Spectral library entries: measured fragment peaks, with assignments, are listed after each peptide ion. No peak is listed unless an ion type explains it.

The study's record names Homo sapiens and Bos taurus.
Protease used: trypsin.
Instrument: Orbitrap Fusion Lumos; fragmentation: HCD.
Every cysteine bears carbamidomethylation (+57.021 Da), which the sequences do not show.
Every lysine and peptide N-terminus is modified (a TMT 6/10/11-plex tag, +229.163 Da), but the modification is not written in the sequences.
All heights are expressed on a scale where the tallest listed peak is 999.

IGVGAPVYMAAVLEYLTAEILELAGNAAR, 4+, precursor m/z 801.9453
<pre>
136.076: 288 = Y immonium
175.119: 198 = y1
197.128: 76 = PV internal
215.139: 67 = LT internal
230.170: 154 = cleaved tag
243.109: 57 = AGN internal
243.134: 124 = LE internal
246.156: 74 = y2
293.113: 36 = EY internal
300.167: 38 = y3-NH3
302.135: 42 = TAE internal
314.146: 55 = AGNA internal
314.171: 53 = AEI internal
317.193: 85 = y3
343.254: 47 = b1
360.192: 81 = PVY internal
406.198: 77 = LEY internal
414.210: 47 = y4-NH3
431.236: 69 = y4
471.230: 40 = y5-NH3
488.258: 451 = y5
542.267: 40 = y6-NH3
556.366: 167 = b4
559.295: 317 = y6
599.409: 81 = a5
627.403: 846 = b5
672.379: 404 = y7
724.455: 39 = b6
795.529: 102 = a7
823.524: 999 = b7
914.506: 406 = y9
958.592: 55 = a8
986.588: 698 = b8
1027.590: 138 = y10
1117.629: 63 = b9
1156.633: 187 = y11
1188.665: 44 = b10
1227.671: 133 = y12
1259.703: 75 = b11
1328.718: 227 = y13
1358.772: 42 = b12
1441.800: 51 = y14
1604.866: 43 = y15
</pre>
Probability: 99%

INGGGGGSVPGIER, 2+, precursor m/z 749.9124
<pre>
175.119: 236 = y1
230.170: 999 = cleaved tag
268.166: 52 = PGI internal
315.260: 179 = a1
343.255: 178 = b1
397.209: 102 = PGIE internal
457.298: 118 = b2
514.320: 35 = b3
628.362: 50 = b5
670.390: 38 = y6
741.403: 52 = prec-NH3(2+)
742.405: 98 = b7
801.443: 120 = a8
811.427: 86 = b8-H2O
829.438: 372 = b8
871.464: 36 = y9
900.511: 129 = a9
928.504: 175 = b9
985.506: 71 = y11
1042.529: 99 = y12
1082.581: 90 = b11
1139.547: 49 = y13-NH3
1156.571: 318 = y13
</pre>
Probability: 99%